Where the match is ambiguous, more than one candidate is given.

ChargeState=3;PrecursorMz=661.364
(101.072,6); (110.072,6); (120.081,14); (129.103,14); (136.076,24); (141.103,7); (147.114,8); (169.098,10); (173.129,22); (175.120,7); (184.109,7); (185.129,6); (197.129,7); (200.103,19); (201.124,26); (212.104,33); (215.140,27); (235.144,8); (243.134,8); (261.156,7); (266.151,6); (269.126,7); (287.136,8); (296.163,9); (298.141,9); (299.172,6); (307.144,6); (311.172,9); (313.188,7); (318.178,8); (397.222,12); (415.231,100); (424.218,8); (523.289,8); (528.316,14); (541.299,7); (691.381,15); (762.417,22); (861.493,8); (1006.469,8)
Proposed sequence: EIAQVLAANPNVAYLPGGGK
Estimated confidence: 99%
Modified residues: none
Molecular formula: C89H144N24O27
Monoisotopic mass: 1981.0633 Da
Intensity explained: 71%
Backbone bonds with an ion: 10 of 19
Measured neutral mass: 1981.070 Da
Peak annotations:
imm Q: 101.072
y1-H2O: 129.103
imm Y: 136.076
y1: 147.114
int. NP-CO: 184.109
int. IA: 185.129
int. AQ: 200.103
int. NP: 212.104
a2: 215.140
b2: 243.134
y3: 261.156
int. PGGG: 269.126
b3-H2O: 296.163
int. AQV: 299.172
int. PNV: 311.172
int. IAQ: 313.188
y4: 318.178
y5: 415.231
b4-H2O: 424.218
b5-H2O: 523.289
y6: 528.316
b5: 541.299
y7: 691.381
y8: 762.417
y9: 861.493

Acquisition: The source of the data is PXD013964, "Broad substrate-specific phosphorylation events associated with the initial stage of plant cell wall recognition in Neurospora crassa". Species of origin: Neurospora crassa. Conditions of this sample: strain: FGSC 2489; genotype: wild type; medium: Vogel's salts, pre-grown on 2% sucrose; treatment: D-xylose; dose: 2 mM; time: 2 minute. Protease: trypsin. The peptides were measured on Q Exactive.